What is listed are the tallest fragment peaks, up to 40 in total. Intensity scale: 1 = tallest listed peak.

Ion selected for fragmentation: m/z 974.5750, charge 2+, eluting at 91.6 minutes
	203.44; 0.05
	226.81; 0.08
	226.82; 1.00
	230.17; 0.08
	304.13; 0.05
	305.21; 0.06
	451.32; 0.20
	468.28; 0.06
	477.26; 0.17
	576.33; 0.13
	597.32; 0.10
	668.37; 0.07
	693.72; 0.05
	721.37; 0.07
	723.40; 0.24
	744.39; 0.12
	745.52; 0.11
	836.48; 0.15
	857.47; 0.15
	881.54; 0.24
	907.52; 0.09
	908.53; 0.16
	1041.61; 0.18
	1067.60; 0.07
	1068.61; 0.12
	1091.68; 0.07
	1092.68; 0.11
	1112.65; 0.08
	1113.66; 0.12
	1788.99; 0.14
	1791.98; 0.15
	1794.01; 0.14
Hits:
1. [TMTpro]-YEFLPIPSFVK[TMTpro]	99%
Molecular formula: C84[13C]14H148N14[15N]4O22
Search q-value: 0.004
Organism: Bdellovibrio bacteriovorus
What each peak is:
* 305.21 = intact tag
* 451.32 = y1
* 468.28 = b1
* 597.32 = b2
* 744.39 = b3
* 857.47 = b4
* 881.54 = y5
* 1067.60 = b6
* 1091.68 = y7

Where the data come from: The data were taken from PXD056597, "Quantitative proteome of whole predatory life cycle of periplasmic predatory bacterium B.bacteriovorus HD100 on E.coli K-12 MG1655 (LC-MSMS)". Material from Bdellovibrio bacteriovorus HD100 was analysed. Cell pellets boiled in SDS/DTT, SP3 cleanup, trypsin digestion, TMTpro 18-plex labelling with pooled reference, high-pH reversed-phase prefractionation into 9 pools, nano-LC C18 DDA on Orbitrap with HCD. Recorded for this sample: strain: HD100 and K-12 MG1655; material: cell pellet; genotype: wild type; medium: Ca/HEPES buffer. The protease used was trypsin. Recorded on Orbitrap Fusion Lumos.